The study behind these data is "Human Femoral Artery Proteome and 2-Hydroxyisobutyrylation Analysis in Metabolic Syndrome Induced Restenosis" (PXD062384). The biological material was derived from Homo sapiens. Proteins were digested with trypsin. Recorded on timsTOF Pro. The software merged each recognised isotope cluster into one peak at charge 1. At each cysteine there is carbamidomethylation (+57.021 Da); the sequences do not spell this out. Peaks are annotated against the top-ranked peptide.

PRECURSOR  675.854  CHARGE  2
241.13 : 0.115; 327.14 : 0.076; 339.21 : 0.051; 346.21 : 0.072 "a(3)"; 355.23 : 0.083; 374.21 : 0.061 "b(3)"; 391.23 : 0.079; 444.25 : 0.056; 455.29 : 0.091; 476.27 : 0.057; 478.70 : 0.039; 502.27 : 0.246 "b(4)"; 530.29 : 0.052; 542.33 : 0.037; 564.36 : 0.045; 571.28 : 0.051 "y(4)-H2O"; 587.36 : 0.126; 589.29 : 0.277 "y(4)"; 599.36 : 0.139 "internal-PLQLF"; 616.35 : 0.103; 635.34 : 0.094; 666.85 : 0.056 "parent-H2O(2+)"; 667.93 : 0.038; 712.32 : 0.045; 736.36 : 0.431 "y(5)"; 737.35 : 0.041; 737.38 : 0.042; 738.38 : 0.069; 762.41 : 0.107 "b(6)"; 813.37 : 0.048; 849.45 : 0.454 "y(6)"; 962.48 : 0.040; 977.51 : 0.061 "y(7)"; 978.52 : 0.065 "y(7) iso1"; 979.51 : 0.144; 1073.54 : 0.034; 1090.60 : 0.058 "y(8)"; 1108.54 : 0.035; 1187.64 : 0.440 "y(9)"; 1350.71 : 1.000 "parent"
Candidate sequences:
- YPLQLFPMWR (confidence 99%)
Elemental formula: C67H95N15O13S
Monoisotopic mass: 1349.6954 Da
Intensity explained: 68%
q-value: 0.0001
Organism: Homo sapiens
Neutral mass: 1349.693 Da